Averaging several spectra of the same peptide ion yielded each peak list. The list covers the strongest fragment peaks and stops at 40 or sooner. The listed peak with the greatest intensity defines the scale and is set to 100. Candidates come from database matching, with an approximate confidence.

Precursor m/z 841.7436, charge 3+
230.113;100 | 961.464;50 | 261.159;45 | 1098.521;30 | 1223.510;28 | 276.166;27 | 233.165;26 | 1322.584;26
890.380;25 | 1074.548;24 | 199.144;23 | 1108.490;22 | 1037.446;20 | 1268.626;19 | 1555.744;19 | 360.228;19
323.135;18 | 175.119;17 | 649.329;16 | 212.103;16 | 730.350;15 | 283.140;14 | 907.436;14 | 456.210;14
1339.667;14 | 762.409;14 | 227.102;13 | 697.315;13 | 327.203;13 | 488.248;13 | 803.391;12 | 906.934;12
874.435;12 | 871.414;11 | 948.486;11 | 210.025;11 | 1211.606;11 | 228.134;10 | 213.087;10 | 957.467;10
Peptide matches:
1) VVQPN[+0.9840]ATAWSEAGHISAWQQWR [95%]
2) VVQ[+0.9840]PNATAWSEAGHISAWQQWR [5%]
Matched intensity: 32%
Source protein: Beta-galactosidase (lacZ, P00722)
Fragment annotation (best match): 961.464 [y(7)], 1074.548 [y(8)], 199.144 [b(2)], 1268.626 [y(10)], 1555.744 [y(13)], 175.119 [y(1)], 907.436 [y(15)^2 M+1], 456.210 [PN[+0.9840]ATA internal], 1339.667 [y(11)], 327.203 [b(3)], 803.391 [y(5)], 906.934 [y(15)^2], 874.435 [y(6)], 871.414 [y(14)^2], 1211.606 [y(9)]

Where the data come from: Biological source: Escherichia coli. Ions fragmented via HCD.